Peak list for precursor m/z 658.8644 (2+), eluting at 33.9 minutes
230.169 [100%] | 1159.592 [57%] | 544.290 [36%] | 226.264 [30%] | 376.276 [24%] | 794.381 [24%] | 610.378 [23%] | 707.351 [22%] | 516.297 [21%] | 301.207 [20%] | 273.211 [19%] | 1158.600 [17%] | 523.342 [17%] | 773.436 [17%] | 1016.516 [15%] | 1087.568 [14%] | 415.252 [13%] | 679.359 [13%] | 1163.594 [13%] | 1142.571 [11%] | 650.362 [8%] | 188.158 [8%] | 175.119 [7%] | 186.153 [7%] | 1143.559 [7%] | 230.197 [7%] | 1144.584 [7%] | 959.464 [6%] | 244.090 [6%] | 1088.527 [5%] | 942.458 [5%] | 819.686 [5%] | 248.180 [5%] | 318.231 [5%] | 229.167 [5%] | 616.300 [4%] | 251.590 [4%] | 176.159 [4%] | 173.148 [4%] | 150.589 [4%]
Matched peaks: 376.28: y1; 523.34: y2; 610.38: y3; 773.44: y4; 1016.52: y6; 301.21: b1; 415.25: b2; 544.29: b3; 707.35: b4; 794.38: b5; 273.21: a1; 516.30: a3; 679.36: a4; 650.36: parent-17^2+; 244.09: NE internal; 230.17: intact tag
Best hit: (+229.16)-ANEYSFK(+229.16) (firm)
Modifications: a TMT 6/10/11-plex tag on the N-terminus and a TMT 6/10/11-plex tag on K7
Chemical formula: C55[13C]8H95N11[15N]2O17
Precursor error: -2.7 ppm
Share of listed intensity explained: 61%
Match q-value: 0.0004
Protein: [Pyruvate dehydrogenase [acetyl-transferring]]-phosphatase 1, mitochondrial (PDP1, Q9P0J1)
Residues: 91-97
Stretches of unproven order: none

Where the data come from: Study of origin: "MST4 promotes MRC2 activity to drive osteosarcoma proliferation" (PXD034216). The biological material was derived from Homo sapiens. The sample: strain: SaOS-2; material: osteosarcoma cells; tmt mix: MST4 overexpression and empty vector control, three replicates each. Enzyme: trypsin. Instrument used: Orbitrap Fusion. Fragmentation used: HCD.